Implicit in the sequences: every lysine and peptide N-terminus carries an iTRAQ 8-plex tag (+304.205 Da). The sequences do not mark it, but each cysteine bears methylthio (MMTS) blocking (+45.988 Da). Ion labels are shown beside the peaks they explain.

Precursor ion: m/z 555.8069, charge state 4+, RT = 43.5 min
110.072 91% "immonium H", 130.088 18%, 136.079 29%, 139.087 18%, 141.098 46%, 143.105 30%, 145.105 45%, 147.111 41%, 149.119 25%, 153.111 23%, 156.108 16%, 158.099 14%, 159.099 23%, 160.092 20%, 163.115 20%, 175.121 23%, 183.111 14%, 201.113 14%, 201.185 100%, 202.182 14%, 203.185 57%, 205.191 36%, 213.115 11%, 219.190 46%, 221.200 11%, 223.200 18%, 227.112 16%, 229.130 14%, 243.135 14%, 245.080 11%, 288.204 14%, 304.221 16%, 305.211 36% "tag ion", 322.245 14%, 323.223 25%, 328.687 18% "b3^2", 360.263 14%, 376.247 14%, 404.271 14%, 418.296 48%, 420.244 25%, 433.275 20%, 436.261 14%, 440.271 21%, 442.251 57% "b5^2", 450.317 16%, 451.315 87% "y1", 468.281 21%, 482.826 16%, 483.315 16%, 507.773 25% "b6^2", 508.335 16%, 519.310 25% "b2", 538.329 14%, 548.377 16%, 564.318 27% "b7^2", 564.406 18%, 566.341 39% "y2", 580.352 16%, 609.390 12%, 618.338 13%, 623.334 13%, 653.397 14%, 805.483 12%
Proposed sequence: VDHVQMIVLDEADK
Chance of being right: 99%
Modifications: only the fixed ones; Calculated mass: 2219.2081 Da; Intensity explained: 25%; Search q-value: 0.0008; Measured neutral mass: 2219.198 Da; Order not shown by the fragments: V1-D2, V4-Q5, V8-A12

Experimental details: The biological source of the sample is Homo sapiens. Experimental condition: strain: Calu-3; material: cells. The peptides result from digestion with trypsin. Spectra from TripleTOF 5600.